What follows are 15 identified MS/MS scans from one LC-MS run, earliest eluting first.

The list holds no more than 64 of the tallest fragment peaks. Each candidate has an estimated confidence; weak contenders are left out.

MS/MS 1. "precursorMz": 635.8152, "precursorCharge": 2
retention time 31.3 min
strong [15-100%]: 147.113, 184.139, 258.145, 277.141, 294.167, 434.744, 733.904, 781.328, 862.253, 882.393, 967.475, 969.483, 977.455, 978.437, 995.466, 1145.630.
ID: HRPTC(cam)ETLEK, very strong, 99%
Source protein: Dynamin-binding protein (DNMBP, Q6XZF7)
Location: 666-675
Neutral mass: 1269.616 Da
Labelled peaks: {"147.113": "y1", "977.455": "y8", "294.167": "b2", "781.328": "b6", "882.393": "b7", "995.466": "b8", "258.145": "y2-H2O", "277.141": "b2-NH3", "978.437": "b8-NH3", "967.475": "a8"}

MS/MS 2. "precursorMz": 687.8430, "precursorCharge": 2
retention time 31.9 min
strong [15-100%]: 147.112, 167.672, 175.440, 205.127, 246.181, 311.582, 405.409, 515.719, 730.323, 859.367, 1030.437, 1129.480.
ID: RESGYHENGVVK, strong, 90%
Source protein: Translocating chain-associated membrane protein 2 (TRAM2, Q15035)
Location: 344-355
Neutral mass: 1373.671 Da
Labelled peaks: {"147.112": "y1", "246.181": "y2", "730.323": "b6", "859.367": "b7", "1030.437": "b9", "515.719": "b9²⁺"}

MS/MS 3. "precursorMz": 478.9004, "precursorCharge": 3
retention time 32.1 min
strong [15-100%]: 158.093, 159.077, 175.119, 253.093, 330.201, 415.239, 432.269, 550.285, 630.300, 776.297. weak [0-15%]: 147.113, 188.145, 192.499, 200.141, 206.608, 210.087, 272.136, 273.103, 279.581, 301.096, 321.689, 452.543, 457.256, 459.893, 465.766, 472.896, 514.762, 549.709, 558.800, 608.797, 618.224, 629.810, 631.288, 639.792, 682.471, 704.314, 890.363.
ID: GTC(cam)ADRDNLTRR, very strong, 99%
Source protein: Caspase-6 (CASP6, P55212)
Location: 66-77
Neutral mass: 1433.679 Da
Labelled peaks: {"175.119": "y1", "432.269": "y3", "330.201": "y5²⁺", "465.766": "y7²⁺", "558.800": "y9²⁺", "459.893": "y11³⁺", "159.077": "b2", "776.297": "b7", "158.093": "y1-NH3", "415.239": "y3-NH3", "321.689": "y5-NH3²⁺", "457.256": "y7-NH3²⁺", "514.762": "y8-NH3²⁺", "550.285": "y9-NH3²⁺", "629.810": "y10-H2O²⁺", "630.300": "y10-NH3²⁺", "301.096": "b3-H2O", "472.896": "precursor-H2O³⁺", "272.136": "int. DR"}

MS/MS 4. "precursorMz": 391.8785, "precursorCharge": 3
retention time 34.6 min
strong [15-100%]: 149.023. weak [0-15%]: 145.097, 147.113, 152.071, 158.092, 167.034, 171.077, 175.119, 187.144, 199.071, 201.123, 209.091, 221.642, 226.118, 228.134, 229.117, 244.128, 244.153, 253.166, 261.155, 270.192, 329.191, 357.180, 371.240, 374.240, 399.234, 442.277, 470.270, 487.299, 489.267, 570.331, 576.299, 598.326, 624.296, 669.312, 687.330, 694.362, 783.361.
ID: LREAQSDLNK, very strong, 99%
Source protein: E3 ubiquitin-protein ligase BRE1A (RNF20, Q5VTR2)
Location: 501-510
Neutral mass: 1172.614 Da
Labelled peaks: {"147.113": "y1", "261.155": "y2", "374.240": "y3", "489.267": "y4", "576.299": "y5", "270.192": "b2", "399.234": "b3", "470.270": "b4", "598.326": "b5", "244.128": "y2-NH3", "687.330": "y6-NH3", "253.166": "b2-NH3", "783.361": "b7-NH3", "371.240": "a3", "442.277": "a4", "570.331": "a5"}

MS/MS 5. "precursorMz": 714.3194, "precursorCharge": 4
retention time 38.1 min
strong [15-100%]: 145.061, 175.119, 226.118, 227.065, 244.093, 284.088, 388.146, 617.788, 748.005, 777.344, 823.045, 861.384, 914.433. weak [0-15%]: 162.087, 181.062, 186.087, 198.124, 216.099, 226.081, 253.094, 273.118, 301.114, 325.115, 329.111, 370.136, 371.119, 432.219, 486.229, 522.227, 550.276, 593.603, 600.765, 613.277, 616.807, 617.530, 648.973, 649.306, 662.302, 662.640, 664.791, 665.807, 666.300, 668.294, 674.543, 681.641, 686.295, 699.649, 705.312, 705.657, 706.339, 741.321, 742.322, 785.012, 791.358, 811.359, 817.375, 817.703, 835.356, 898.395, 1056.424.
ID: SGQDPQQEQEQERERDPQQEQER, very strong, 99%
Source protein: Tether containing UBX domain for GLUT4 (ASPSCR1, Q9BZE9)
Location: 287-309
Neutral mass: 2853.248 Da
Labelled peaks: {"175.119": "y1", "432.219": "y3", "817.375": "y6", "914.433": "y7", "662.302": "y15³⁺", "705.312": "y16³⁺", "748.005": "y17³⁺", "823.045": "y19³⁺", "861.384": "y20³⁺", "145.061": "b2", "273.118": "b3", "388.146": "b4", "741.321": "b7", "835.356": "b14²⁺", "370.136": "b4-H2O", "371.119": "b4-NH3", "186.087": "int. GQ", "198.124": "int. PQ-CO", "216.099": "int. QD-CO", "226.118": "int. PQ", "244.093": "int. QD", "301.114": "int. GQD", "662.640": "y15³⁺ isotope"}

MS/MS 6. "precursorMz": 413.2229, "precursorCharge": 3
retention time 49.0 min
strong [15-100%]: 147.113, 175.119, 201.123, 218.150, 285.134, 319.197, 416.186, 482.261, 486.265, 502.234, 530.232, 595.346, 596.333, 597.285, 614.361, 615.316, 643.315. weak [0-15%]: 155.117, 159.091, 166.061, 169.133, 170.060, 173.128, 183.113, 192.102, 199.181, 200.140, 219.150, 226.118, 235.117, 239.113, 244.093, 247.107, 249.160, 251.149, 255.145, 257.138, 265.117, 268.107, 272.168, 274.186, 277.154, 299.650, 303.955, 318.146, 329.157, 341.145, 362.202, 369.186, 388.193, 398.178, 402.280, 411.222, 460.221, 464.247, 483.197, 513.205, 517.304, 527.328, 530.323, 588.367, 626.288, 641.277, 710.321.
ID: RDGSNIIYTAK, very strong, 99%
Source protein: DnaJ homolog subfamily B member 4 (DNAJB4, Q9UDY4)
Location: 245-255
Neutral mass: 1236.647 Da
Labelled peaks: {"147.113": "y1", "218.150": "y2", "319.197": "y3", "482.261": "y4", "595.346": "y5", "329.157": "b3", "416.186": "b4", "530.232": "b5", "643.315": "b6", "200.140": "y2-H2O", "201.123": "y2-NH3", "464.247": "y4-H2O", "398.178": "b4-H2O", "513.205": "b5-NH3", "626.288": "b6-NH3", "388.193": "a4", "502.234": "a5", "247.107": "int. YT-H2O", "249.160": "int. IY-CO", "265.117": "int. YT", "277.154": "int. IY"}

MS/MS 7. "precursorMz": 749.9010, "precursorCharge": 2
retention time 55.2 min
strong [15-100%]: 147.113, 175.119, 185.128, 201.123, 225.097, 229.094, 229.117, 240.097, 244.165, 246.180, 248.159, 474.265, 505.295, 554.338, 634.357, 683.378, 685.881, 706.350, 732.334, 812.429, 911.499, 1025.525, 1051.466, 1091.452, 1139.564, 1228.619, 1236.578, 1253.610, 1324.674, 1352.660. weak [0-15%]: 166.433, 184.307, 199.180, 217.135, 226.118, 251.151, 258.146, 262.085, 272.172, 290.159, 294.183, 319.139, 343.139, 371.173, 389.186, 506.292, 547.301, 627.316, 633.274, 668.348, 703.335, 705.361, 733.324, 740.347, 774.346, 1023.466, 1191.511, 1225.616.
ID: RVNAIEEVNNNVK, very strong, 99%
Source protein: ADP-ribosylation factor-binding protein GGA1 (GGA1, Q9UJY5)
Location: 214-226
Neutral mass: 1497.787 Da
Labelled peaks: {"147.113": "y1", "246.180": "y2", "474.265": "y4", "554.338": "b5", "683.378": "b6", "812.429": "b7", "911.499": "b8", "1025.525": "b9", "1139.564": "b10", "1253.610": "b11", "627.316": "b11²⁺", "1225.616": "y11-H2O", "1324.674": "y12-H2O", "1236.578": "b11-NH3", "668.348": "b12-NH3²⁺", "185.128": "int. AI", "201.123": "int. EV-CO", "229.094": "int. NN", "229.117": "int. EV"}

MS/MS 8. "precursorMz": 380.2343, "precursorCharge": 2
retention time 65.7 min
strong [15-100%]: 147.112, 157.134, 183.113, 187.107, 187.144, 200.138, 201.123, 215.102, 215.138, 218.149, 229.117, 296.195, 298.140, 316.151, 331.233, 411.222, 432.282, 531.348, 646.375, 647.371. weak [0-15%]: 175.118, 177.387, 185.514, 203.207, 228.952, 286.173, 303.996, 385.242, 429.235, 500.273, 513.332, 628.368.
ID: LDVTLAK, very strong, 99%
Source protein: Microtubule-associated protein 4 (MAP4, P27816)
Location: 284-290
Neutral mass: 758.454 Da
Labelled peaks: {"147.112": "y1", "218.149": "y2", "331.233": "y3", "432.282": "y4", "531.348": "y5", "646.375": "y6", "229.117": "b2", "429.235": "b4", "200.138": "y2-H2O", "628.368": "y6-H2O", "411.222": "b4-H2O", "201.123": "a2", "187.107": "int. DV-CO", "187.144": "int. TL-CO", "215.102": "int. DV", "215.138": "int. TL", "286.173": "int. TLA", "298.140": "int. DVT-H2O", "316.151": "int. DVT", "385.242": "int. VTLA"}

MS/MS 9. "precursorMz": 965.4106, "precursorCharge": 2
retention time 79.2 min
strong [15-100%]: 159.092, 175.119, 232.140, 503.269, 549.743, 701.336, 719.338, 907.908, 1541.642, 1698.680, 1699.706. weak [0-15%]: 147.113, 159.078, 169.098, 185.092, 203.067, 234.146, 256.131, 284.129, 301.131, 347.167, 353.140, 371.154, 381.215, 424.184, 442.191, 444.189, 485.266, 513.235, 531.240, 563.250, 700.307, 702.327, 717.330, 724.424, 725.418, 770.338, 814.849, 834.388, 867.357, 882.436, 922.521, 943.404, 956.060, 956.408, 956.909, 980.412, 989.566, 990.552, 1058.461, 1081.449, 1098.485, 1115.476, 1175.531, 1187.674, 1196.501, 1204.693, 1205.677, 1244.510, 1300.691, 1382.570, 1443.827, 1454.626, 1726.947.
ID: DSVSAAWDTYDTDRDGR, very strong, 99%
Source protein: Reticulocalbin-3 (RCN3, Q96D15)
Location: 116-132
Neutral mass: 1928.807 Da
Labelled peaks: {"175.119": "y1", "232.140": "y2", "347.167": "y3", "503.269": "y4", "719.338": "y6", "1098.485": "y9", "549.743": "y9²⁺", "700.307": "y11²⁺", "1541.642": "y13", "814.849": "y14²⁺", "907.908": "y16²⁺", "203.067": "b2", "531.240": "b6", "717.330": "b7", "1698.680": "b15", "485.266": "y4-H2O", "701.336": "y6-H2O", "702.327": "y6-NH3", "980.412": "y8-NH3", "1081.449": "y9-NH3", "1196.501": "y10-NH3", "1382.570": "y11-NH3", "284.129": "b3-H2O", "371.154": "b4-H2O", "442.191": "b5-H2O", "513.235": "b6-H2O", "956.408": "precursor-H2O²⁺", "956.909": "precursor-NH3²⁺", "444.189": "int. AAWD", "159.092": "imm(W)"}

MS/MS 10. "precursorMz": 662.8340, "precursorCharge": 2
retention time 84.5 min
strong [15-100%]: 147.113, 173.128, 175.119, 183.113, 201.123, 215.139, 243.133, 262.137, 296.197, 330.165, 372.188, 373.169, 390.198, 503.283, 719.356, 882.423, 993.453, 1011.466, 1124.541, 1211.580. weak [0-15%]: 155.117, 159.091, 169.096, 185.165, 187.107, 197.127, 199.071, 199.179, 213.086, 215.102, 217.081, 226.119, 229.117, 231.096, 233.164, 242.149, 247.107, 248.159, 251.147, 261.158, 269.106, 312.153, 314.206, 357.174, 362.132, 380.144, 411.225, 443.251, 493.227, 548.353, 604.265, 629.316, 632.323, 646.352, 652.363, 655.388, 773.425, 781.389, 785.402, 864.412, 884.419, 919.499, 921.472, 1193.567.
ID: ISLEYSELQDK, very strong, 99%
Source protein: E3 ubiquitin-protein ligase BRE1B (RNF40, O75150)
Location: 254-264
Neutral mass: 1323.653 Da
Labelled peaks: {"147.113": "y1", "262.137": "y2", "390.198": "y3", "503.283": "y4", "632.323": "y5", "719.356": "y6", "882.423": "y7", "1011.466": "y8", "1124.541": "y9", "1211.580": "y10", "201.123": "b2", "314.206": "b3", "443.251": "b4", "372.188": "y3-H2O", "373.169": "y3-NH3", "864.412": "y7-H2O", "993.453": "y8-H2O", "1193.567": "y10-H2O", "183.113": "b2-H2O", "296.197": "b3-H2O", "173.128": "a2", "199.071": "int. SE-H2O", "215.139": "int. LE-CO", "217.081": "int. SE", "242.149": "int. LQ", "243.133": "int. LE", "312.153": "int. SLE-H2O", "330.165": "int. SLE", "357.174": "int. LQD", "362.132": "int. EYS-H2O", "380.144": "int. EYS", "493.227": "int. SLEY"}

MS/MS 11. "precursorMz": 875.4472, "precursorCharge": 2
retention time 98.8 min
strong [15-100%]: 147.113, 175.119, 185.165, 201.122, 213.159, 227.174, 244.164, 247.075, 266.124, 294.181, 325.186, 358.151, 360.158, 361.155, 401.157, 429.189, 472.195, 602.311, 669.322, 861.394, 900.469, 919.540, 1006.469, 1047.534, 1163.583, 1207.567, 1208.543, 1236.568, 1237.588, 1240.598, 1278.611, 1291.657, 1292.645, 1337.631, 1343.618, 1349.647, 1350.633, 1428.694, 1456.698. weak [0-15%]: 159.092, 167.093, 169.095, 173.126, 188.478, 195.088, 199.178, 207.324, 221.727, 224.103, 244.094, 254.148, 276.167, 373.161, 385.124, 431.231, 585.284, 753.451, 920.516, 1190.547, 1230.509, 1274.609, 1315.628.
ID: MDLVQEDQRDLIFK, very strong, 99%
Neutral mass: 1748.880 Da
Labelled peaks: {"147.113": "y1", "294.181": "y2", "919.540": "y7", "1163.583": "y9", "1291.657": "y10", "247.075": "b2", "360.158": "b3", "1343.618": "b11", "1456.698": "b12", "1315.628": "a11"}

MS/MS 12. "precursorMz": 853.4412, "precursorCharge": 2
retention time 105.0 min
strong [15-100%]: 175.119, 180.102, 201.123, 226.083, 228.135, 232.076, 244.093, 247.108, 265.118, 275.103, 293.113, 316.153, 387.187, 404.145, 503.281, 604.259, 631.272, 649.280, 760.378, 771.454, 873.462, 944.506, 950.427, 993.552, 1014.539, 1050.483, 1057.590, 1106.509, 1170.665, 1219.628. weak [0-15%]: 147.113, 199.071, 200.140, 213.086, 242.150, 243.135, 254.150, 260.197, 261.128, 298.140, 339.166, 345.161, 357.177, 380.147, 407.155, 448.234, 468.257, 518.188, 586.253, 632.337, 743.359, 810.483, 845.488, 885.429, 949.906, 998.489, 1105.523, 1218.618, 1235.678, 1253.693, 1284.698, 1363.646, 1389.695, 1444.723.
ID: EYENIIALQENELK, very strong, 99%
Source protein: Nucleobindin-2 (NUCB2, P80303)
Location: 349-362
Neutral mass: 1704.868 Da
Labelled peaks: {"147.113": "y1", "260.197": "y2", "503.281": "y4", "632.337": "y5", "760.378": "y6", "873.462": "y7", "944.506": "y8", "1057.590": "y9", "1170.665": "y10", "1284.698": "y11", "293.113": "b2", "649.280": "b5", "743.359": "y6-NH3", "275.103": "b2-H2O", "404.145": "b3-H2O", "518.188": "b4-H2O", "631.272": "b5-H2O", "265.118": "a2", "200.140": "int. NI-CO", "226.083": "int. EN-H2O", "228.135": "int. NI", "242.150": "int. LQ", "243.135": "int. EL", "244.093": "int. EN", "339.166": "int. ENI-H2O", "357.177": "int. ENI", "407.155": "int. YEN"}

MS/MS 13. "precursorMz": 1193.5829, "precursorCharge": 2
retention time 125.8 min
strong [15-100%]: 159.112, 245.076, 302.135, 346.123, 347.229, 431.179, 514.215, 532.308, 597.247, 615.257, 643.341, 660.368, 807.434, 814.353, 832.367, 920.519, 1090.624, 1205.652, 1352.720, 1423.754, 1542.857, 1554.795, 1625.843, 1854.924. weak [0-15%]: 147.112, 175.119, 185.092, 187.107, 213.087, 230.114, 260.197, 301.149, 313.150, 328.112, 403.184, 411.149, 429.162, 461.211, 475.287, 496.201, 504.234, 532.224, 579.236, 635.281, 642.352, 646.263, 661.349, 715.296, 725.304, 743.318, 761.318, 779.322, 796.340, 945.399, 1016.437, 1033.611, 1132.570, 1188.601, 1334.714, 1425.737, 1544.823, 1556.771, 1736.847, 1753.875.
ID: SVDETTQAMAFDGIIFQGQSLK, very strong, 99%
Source protein: Splicing factor U2AF 65 kDa subunit (U2AF2, P26368)
Location: 204-225
Neutral mass: 2385.151 Da
Labelled peaks: {"147.112": "y1", "260.197": "y2", "347.229": "y3", "475.287": "y4", "532.308": "y5", "660.368": "y6", "807.434": "y7", "920.519": "y8", "1033.611": "y9", "1090.624": "y10", "1205.652": "y11", "1352.720": "y12", "1423.754": "y13", "1554.795": "y14", "1625.843": "y15", "1854.924": "y17", "187.107": "b2", "302.135": "b3", "431.179": "b4", "532.224": "b5", "832.367": "b8", "642.352": "y6-H2O", "643.341": "y6-NH3", "1334.714": "y12-H2O", "514.215": "b5-H2O", "615.257": "b6-H2O", "743.318": "b7-H2O", "814.353": "b8-H2O", "945.399": "b9-H2O", "1016.437": "b10-H2O", "159.112": "a2", "403.184": "a4", "230.114": "int. TQ", "245.076": "int. DE", "301.149": "int. TQA", "328.112": "int. DET-H2O", "346.123": "int. DET", "461.211": "int. FQGQ"}

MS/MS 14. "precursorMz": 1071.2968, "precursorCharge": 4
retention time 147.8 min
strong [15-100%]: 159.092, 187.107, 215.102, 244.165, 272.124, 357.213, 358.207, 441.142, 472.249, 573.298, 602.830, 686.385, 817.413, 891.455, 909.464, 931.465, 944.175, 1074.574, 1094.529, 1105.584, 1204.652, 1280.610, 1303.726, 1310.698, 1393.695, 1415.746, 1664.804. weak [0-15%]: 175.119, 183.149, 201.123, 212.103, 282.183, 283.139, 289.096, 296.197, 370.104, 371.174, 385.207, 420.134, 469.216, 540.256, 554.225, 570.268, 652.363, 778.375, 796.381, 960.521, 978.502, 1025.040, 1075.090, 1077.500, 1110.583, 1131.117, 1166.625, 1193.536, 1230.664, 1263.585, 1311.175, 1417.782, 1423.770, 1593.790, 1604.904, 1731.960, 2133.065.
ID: IDLETHSLPVVVISNIC(cam)QMPNAWASILWYNMLTNNPK, strong, 90%
Source protein: Signal transducer and activator of transcription 3 (STAT3, P40763)
Location: 452-488
Neutral mass: 4281.158 Da
Labelled peaks: {"244.165": "y2", "358.207": "y3", "472.249": "y4", "573.298": "y5", "686.385": "y6", "817.413": "y7", "931.465": "y8", "1094.529": "y9", "1280.610": "y10", "1393.695": "y11", "1593.790": "y13", "2133.065": "y18", "796.381": "b7", "909.464": "b8", "1105.584": "b10", "1204.652": "b11", "602.830": "b11²⁺", "1303.726": "b12", "652.363": "b12²⁺", "1077.500": "y9-NH3", "1263.585": "y10-NH3", "778.375": "b7-H2O", "891.455": "b8-H2O", "201.123": "a2", "212.103": "int. PN", "283.139": "int. PNA", "289.096": "int. C(cam)Q", "296.197": "int. PVV", "420.134": "int. C(cam)QM", "469.216": "int. PNAW", "540.256": "int. PNAWA", "159.092": "imm(W)"}

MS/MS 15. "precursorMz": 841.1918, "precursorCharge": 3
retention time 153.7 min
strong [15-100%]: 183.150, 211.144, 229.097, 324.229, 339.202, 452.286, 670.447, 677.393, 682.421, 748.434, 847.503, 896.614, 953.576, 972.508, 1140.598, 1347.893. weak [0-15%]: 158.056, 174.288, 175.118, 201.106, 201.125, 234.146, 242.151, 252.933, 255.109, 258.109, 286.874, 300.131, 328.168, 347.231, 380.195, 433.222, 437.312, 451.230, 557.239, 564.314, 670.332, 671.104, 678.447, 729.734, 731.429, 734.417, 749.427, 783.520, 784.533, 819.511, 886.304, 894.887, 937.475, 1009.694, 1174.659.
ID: EHLALLAVPMVPLQIILPLIISK, very strong, 99%
Source protein: Acetyl-coenzyme A transporter 1 (SLC33A1, O00400)
Location: 343-365
Neutral mass: 2520.554 Da
Labelled peaks: {"234.146": "y2", "347.231": "y3", "670.447": "y6", "783.520": "y7", "896.614": "y8", "1009.694": "y9", "1347.893": "y12", "380.195": "b3", "451.230": "b4", "564.314": "b5", "677.393": "b6", "339.202": "b6²⁺", "748.434": "b7", "847.503": "b8", "1174.659": "b11", "433.222": "b4-H2O", "819.511": "a8", "183.150": "int. PL-CO", "211.144": "int. PL", "242.151": "int. LQ", "324.229": "int. ILP", "328.168": "int. VPM", "437.312": "int. IILP", "452.286": "int. PLQI"}

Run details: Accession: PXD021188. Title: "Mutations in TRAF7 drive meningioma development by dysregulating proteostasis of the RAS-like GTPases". The sample comes from Homo sapiens. The study asks how loss of the E3 ubiquitin ligase TRAF7, mutated in meningioma, rewires the proteome of primary meningeal cells. These shotgun proteome runs likely compare TRAF7 knockdown (shTRAF7) with GFP control knockdown (shGFP), in triplicate. Conditions of this sample: material: primary meningeal cells; extract: tryptic digest, total proteome. The protease used was trypsin. The instrument used was Q Exactive HF.